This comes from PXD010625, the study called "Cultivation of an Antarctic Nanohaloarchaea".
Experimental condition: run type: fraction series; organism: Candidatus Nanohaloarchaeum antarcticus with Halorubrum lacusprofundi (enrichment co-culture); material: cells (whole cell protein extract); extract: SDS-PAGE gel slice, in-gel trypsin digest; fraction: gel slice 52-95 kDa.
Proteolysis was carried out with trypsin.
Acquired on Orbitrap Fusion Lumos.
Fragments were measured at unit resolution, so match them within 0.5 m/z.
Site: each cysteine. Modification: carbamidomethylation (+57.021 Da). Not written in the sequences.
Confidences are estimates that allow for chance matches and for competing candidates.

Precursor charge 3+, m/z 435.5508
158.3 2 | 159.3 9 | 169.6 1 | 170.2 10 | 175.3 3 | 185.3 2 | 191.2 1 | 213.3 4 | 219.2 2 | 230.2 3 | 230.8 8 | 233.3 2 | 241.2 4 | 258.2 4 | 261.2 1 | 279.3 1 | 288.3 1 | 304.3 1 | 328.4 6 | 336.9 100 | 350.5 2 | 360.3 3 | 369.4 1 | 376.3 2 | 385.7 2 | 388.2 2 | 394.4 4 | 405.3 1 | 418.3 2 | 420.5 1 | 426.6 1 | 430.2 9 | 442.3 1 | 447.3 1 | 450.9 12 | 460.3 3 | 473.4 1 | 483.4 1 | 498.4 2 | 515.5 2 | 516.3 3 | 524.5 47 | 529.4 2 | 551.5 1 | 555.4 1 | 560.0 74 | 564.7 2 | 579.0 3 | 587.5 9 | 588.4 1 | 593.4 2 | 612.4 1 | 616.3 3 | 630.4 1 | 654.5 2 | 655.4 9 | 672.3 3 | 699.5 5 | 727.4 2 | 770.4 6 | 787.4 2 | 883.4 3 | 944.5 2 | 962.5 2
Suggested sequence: WAFLDPDRER
Confidence in the match: 99%
Elemental formula: C59H85N17O17
Theoretical neutral mass: 1303.6309 Da
Intensity explained: 71%
Bonds covered: 7 of 9
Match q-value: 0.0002
Observed mass: 1303.631 Da
Order not shown by the fragments: P6-D7, R8-E9
Fragment annotation:
y1 +R: 175.3
y3 +RE: 460.3
y3²⁺: 230.8
y5 +PD: 672.3
y5²⁺: 336.9
y6²⁺ +D: 394.4
y7²⁺ +L: 450.9
y8²⁺ +F: 524.5
y9²⁺ +A: 560.0
b2 +WA: 258.2
y5-NH3: 655.4
y6-NH3: 770.4
y7-NH3: 883.4
a2: 230.2
imm. W: 159.3